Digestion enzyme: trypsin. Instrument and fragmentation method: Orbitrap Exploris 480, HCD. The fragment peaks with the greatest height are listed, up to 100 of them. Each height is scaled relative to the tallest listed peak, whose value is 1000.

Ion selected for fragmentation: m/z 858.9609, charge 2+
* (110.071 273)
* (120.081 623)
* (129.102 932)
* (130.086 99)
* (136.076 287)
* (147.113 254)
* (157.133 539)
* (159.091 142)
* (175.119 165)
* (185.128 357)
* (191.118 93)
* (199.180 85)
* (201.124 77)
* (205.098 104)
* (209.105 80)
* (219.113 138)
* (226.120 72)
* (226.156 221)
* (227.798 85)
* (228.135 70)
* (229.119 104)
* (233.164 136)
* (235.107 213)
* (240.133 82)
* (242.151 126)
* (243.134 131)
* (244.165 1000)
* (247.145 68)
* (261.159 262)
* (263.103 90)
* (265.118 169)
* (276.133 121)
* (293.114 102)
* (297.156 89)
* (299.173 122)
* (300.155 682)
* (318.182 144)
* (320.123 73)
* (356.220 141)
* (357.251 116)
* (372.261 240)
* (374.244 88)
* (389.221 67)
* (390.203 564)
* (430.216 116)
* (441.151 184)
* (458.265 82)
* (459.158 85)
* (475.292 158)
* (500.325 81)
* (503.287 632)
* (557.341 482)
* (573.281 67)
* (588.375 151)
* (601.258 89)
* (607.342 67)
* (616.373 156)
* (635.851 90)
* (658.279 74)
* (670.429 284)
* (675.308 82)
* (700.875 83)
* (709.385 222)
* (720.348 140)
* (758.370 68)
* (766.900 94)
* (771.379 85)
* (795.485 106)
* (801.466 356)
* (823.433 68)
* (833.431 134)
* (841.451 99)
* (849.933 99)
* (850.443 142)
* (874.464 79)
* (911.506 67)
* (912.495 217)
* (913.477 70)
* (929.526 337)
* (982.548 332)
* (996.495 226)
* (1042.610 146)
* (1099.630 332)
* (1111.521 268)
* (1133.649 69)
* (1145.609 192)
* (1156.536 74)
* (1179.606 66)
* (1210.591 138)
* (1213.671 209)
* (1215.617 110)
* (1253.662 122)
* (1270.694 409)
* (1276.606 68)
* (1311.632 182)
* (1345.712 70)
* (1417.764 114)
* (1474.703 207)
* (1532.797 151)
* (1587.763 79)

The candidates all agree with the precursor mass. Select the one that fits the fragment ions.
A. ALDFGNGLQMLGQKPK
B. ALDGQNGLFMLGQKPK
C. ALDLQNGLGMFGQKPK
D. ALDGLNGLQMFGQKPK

Result: A, ALDFGNGLQMLGQKPK. For the b and y ions, the match counts are 22 for A, 14 for B, 13 for C and 12 for D.

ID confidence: 0.99
Identified fragments:
147.11 → y1
244.17 → y2
372.26 → y3
500.33 → y4
557.34 → y5
670.43 → y6
801.47 → y7
929.53 → y8
1042.61 → y9
1099.63 → y10
1213.67 → y11
607.34 → y11^2
1270.69 → y12
635.85 → y12^2
1417.76 → y13
709.39 → y13^2
1532.80 → y14
766.90 → y14^2
823.43 → y15^2
185.13 → b2
300.16 → b3
675.31 → b7
129.10 → y1-H2O
130.09 → y1-NH3
226.16 → y2-H2O
912.50 → y8-NH3
1253.66 → y12-NH3
700.88 → y13-NH3^2
601.26 → b6-NH3
658.28 → b7-NH3
157.13 → a2
850.44 → p-NH3^2
201.12 → internal-LD-CO
205.10 → internal-FG
229.12 → internal-LD
235.11 → internal-DF-CO
242.15 → internal-LQ
263.10 → internal-DF
299.17 → internal-GLQ
320.12 → internal-DFG
120.08 → immonium F